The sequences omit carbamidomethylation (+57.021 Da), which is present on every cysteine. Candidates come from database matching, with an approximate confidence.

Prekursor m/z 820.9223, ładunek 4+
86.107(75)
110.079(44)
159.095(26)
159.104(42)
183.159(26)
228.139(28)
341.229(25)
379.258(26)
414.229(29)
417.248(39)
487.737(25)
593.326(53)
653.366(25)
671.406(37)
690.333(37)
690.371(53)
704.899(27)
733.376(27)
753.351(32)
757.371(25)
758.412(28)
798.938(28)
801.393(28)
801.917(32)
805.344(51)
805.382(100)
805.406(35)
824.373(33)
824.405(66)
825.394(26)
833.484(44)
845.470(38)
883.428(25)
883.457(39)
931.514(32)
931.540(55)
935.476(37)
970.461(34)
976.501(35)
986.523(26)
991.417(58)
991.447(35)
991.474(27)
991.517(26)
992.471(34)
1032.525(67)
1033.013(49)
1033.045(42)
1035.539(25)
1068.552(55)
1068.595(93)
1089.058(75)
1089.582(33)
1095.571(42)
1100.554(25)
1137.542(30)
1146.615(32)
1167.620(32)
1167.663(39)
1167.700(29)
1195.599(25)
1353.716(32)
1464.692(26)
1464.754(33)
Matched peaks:
| m/z | ion |
|---|---|
| 417.248 | y4 |
| 690.333 | y7 |
| 805.382 | y8 |
| 991.447 | y9 |
| 593.326 | b5 |
| 753.351 | b6 |
| 824.373 | b7 |
| 1464.754 | b13 |
| 801.393 | b14++ |
| 1032.525 | b17++ |
| 1089.058 | b18++ |
| 883.457 | b22+++ |
| 1137.542 | b10-H2O |
Shortlist:
#1 AVVHWCAPFSPVLHYWLLLWDGSEAAQK: 90%
PTMs: only the fixed ones
Molecular formula: C157H222N38O38S
Calculated monoisotopic mass: 3279.6328 Da
Precursor mass error: +8.3 ppm
Share of listed intensity explained: 24%
Bond coverage: 12 of 27
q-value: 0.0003
From protein: LRRN4 C-terminal-like protein (LRRN4CL, Q8ND94)
Protein positions: 100-127
Protein's organism: Homo sapiens

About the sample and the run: Sample: Homo sapiens. Protease used: trypsin. MS used: TripleTOF 5600.